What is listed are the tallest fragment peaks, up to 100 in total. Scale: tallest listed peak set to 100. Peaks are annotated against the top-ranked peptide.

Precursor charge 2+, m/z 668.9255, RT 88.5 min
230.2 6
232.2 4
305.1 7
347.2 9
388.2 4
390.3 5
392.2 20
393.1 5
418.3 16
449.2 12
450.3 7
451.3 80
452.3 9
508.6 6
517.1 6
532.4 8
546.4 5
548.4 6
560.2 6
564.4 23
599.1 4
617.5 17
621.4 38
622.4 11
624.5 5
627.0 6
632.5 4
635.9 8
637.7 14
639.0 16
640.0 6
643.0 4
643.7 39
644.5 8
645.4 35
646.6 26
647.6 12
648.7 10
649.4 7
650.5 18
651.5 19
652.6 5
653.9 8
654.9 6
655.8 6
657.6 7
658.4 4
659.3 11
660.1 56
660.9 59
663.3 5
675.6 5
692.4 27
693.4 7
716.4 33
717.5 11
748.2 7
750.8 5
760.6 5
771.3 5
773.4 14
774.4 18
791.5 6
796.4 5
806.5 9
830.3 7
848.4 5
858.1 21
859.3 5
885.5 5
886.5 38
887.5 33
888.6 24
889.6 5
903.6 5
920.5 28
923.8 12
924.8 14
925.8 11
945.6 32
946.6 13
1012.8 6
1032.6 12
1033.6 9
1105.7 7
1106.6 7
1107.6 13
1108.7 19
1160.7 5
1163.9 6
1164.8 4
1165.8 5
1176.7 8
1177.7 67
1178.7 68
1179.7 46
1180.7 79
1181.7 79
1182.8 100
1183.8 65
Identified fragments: y1 +K(tmtpro) (451.3) | y2 +I (564.4) | y3 +G (621.4) | y4 +A (692.4) | y5 +V (791.5) | y6 +P (888.6) | y7 +G (945.6) | b1 +(tmtpro)-S (392.2) | b2 +G (449.2) | b4 +PV (645.4) | b5 +A (716.4) | b6 +G (773.4) | b7 +I (886.5) | precursor-H2O++ (660.1) | b1 M+1 (393.1) | y1 M+1 (452.3) | y3 M+1 (622.4) | y4 M+1 (693.4) | b5 M+1 (717.5) | y6 M+1 (889.6) | y7 M+1 (946.6)
Plausible peptides:
  (tmtpro)-SGPVAGIK(tmtpro) (secure, 99%)
Mods: a TMTpro tag on the N-terminus and a TMTpro tag on K8 | Chemical formula: C48[13C]14H107N11[15N]4O16 | Cleavages seen: 7 of 7 | Organism: Homo sapiens

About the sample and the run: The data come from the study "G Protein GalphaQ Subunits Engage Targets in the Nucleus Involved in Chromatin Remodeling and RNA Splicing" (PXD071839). The material is from Homo sapiens. Conditions of this sample: strain: HEK293A; material: cells; extract: streptavidin pulldown of biotinylated proteins; multiplexed conditions: Galphaq(Q209L)-TurboID, Galphaq(wild type)-TurboID, TurboID-CaaX control. Enzyme used for proteolysis: trypsin. Acquisition details: instrument Orbitrap Fusion, fragmentation CID. Fragment tolerance: 0.5 m/z.